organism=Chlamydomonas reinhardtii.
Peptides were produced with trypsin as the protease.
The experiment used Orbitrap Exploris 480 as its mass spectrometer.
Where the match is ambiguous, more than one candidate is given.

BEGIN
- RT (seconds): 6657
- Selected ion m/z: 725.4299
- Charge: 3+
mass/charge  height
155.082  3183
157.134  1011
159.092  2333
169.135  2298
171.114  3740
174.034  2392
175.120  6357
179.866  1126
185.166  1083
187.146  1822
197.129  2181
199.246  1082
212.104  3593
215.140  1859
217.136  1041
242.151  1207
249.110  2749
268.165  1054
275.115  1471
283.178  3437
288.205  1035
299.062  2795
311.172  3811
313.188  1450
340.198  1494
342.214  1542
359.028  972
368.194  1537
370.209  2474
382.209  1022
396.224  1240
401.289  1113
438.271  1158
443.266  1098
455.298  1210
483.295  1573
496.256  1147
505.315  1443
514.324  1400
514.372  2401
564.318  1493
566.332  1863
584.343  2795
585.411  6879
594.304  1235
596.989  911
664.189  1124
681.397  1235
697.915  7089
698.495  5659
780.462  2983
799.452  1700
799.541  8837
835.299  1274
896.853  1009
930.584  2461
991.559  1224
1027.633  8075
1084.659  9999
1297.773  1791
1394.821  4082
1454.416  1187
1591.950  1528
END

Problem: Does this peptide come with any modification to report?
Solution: No modifications to list.

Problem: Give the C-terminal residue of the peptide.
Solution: It is arginine (R).

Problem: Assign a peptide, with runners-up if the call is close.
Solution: AVAGAITPVPGGVGPMTIAILLR
Certainty: 99%

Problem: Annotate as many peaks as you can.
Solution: y1 (175.120) | y2 (288.205) | y3 (401.289) | y4 (514.372) | y5 (585.411) | y6 (698.495) | y7 (799.541) | y8 (930.584) | y9 (1027.633) | y9(2+) (514.324) | y10 (1084.659) | y13 (1297.773) | y14 (1394.821) | y14(2+) (697.915) | b2 (171.114) | b3 (242.151) | b5 (370.209) | b6 (483.295) | b7 (584.343) | b8 (681.397) | b9 (780.462) | b12 (991.559) | y9-H2O(2+) (505.315) | b7-H2O (566.332) | a5 (342.214) | a6 (455.298) | internal PG (155.082) | internal PV-CO (169.135) | internal IT-CO (187.146) | internal PV (197.129) | internal PGG (212.104) | internal IT (215.140) | internal VPGG (311.172) | internal AGAI (313.188) | internal PGGVG (368.194)